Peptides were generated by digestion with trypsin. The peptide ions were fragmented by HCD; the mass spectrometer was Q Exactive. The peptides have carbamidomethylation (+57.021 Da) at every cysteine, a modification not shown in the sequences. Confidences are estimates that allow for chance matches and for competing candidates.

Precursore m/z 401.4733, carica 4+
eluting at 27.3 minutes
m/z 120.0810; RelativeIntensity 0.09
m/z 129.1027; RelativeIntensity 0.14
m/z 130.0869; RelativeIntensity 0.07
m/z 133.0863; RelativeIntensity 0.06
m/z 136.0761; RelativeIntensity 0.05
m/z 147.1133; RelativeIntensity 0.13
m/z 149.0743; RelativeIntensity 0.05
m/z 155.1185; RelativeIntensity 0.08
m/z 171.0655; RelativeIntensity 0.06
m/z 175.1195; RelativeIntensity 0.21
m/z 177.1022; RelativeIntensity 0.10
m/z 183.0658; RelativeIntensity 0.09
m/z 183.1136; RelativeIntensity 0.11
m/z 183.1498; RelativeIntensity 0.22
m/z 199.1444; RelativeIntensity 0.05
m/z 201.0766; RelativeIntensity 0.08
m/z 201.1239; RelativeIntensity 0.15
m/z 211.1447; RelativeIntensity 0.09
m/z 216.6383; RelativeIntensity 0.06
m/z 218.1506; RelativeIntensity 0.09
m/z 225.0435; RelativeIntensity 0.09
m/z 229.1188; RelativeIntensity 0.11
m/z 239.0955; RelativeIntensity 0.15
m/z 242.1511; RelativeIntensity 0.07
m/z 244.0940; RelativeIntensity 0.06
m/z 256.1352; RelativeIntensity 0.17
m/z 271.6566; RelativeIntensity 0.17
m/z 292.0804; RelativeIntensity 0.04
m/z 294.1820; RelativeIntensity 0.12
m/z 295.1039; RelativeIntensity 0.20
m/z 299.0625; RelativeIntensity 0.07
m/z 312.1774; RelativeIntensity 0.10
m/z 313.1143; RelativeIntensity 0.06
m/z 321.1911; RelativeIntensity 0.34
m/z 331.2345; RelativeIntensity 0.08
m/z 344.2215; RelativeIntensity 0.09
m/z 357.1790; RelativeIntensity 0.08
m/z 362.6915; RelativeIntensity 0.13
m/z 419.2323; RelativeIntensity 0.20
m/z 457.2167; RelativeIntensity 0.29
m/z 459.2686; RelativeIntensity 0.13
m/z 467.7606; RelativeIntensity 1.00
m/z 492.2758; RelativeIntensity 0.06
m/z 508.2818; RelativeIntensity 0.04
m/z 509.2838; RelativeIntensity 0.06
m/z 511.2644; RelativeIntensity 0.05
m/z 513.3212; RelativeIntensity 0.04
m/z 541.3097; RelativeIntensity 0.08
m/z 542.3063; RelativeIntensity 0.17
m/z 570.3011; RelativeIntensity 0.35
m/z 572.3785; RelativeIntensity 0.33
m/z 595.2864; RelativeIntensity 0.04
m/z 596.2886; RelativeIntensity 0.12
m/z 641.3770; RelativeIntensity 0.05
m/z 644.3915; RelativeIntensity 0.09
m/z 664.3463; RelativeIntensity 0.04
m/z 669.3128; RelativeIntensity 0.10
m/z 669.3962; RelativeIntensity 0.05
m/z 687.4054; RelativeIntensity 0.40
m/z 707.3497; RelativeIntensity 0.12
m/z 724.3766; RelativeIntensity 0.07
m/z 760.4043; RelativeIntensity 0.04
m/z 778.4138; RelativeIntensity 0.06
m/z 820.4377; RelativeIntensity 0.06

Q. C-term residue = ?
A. Residue: arginine (R).

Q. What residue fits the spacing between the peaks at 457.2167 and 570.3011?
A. A difference of 113.0844 is observed; it matches leucine or isoleucine (L/I), residue mass 113.0841.

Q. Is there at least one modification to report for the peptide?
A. Negative.

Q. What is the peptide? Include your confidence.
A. GAGRDIVPLYETRR (confidence 0.99)

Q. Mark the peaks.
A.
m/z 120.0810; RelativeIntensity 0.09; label n/a
m/z 129.1027; RelativeIntensity 0.14; label n/a
m/z 130.0869; RelativeIntensity 0.07; label n/a
m/z 133.0863; RelativeIntensity 0.06; label n/a
m/z 136.0761; RelativeIntensity 0.05; label immonium Y
m/z 147.1133; RelativeIntensity 0.13; label n/a
m/z 149.0743; RelativeIntensity 0.05; label n/a
m/z 155.1185; RelativeIntensity 0.08; label n/a
m/z 171.0655; RelativeIntensity 0.06; label n/a
m/z 175.1195; RelativeIntensity 0.21; label y1
m/z 177.1022; RelativeIntensity 0.10; label n/a
m/z 183.0658; RelativeIntensity 0.09; label n/a
m/z 183.1136; RelativeIntensity 0.11; label n/a
m/z 183.1498; RelativeIntensity 0.22; label n/a
m/z 199.1444; RelativeIntensity 0.05; label n/a
m/z 201.0766; RelativeIntensity 0.08; label n/a
m/z 201.1239; RelativeIntensity 0.15; label n/a
m/z 211.1447; RelativeIntensity 0.09; label n/a
m/z 216.6383; RelativeIntensity 0.06; label y3++
m/z 218.1506; RelativeIntensity 0.09; label n/a
m/z 225.0435; RelativeIntensity 0.09; label n/a
m/z 229.1188; RelativeIntensity 0.11; label n/a
m/z 239.0955; RelativeIntensity 0.15; label n/a
m/z 242.1511; RelativeIntensity 0.07; label n/a
m/z 244.0940; RelativeIntensity 0.06; label n/a
m/z 256.1352; RelativeIntensity 0.17; label n/a
m/z 271.6566; RelativeIntensity 0.17; label n/a
m/z 292.0804; RelativeIntensity 0.04; label n/a
m/z 294.1820; RelativeIntensity 0.12; label n/a
m/z 295.1039; RelativeIntensity 0.20; label n/a
m/z 299.0625; RelativeIntensity 0.07; label n/a
m/z 312.1774; RelativeIntensity 0.10; label y7+++
m/z 313.1143; RelativeIntensity 0.06; label n/a
m/z 321.1911; RelativeIntensity 0.34; label n/a
m/z 331.2345; RelativeIntensity 0.08; label n/a
m/z 344.2215; RelativeIntensity 0.09; label n/a
m/z 357.1790; RelativeIntensity 0.08; label n/a
m/z 362.6915; RelativeIntensity 0.13; label y5++
m/z 419.2323; RelativeIntensity 0.20; label y6++
m/z 457.2167; RelativeIntensity 0.29; label b5
m/z 459.2686; RelativeIntensity 0.13; label n/a
m/z 467.7606; RelativeIntensity 1.00; label y7++
m/z 492.2758; RelativeIntensity 0.06; label y12+++
m/z 508.2818; RelativeIntensity 0.04; label n/a
m/z 509.2838; RelativeIntensity 0.06; label n/a
m/z 511.2644; RelativeIntensity 0.05; label n/a
m/z 513.3212; RelativeIntensity 0.04; label n/a
m/z 541.3097; RelativeIntensity 0.08; label n/a
m/z 542.3063; RelativeIntensity 0.17; label a6
m/z 570.3011; RelativeIntensity 0.35; label b6
m/z 572.3785; RelativeIntensity 0.33; label n/a
m/z 595.2864; RelativeIntensity 0.04; label n/a
m/z 596.2886; RelativeIntensity 0.12; label n/a
m/z 641.3770; RelativeIntensity 0.05; label n/a
m/z 644.3915; RelativeIntensity 0.09; label n/a
m/z 664.3463; RelativeIntensity 0.04; label n/a
m/z 669.3128; RelativeIntensity 0.10; label n/a
m/z 669.3962; RelativeIntensity 0.05; label n/a
m/z 687.4054; RelativeIntensity 0.40; label n/a
m/z 707.3497; RelativeIntensity 0.12; label y5-NH3
m/z 724.3766; RelativeIntensity 0.07; label y5
m/z 760.4043; RelativeIntensity 0.04; label internal-PLYETR
m/z 778.4138; RelativeIntensity 0.06; label n/a
m/z 820.4377; RelativeIntensity 0.06; label y6-NH3

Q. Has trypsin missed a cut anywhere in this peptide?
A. The chain stayed uncut after R4 and R13, which makes 2.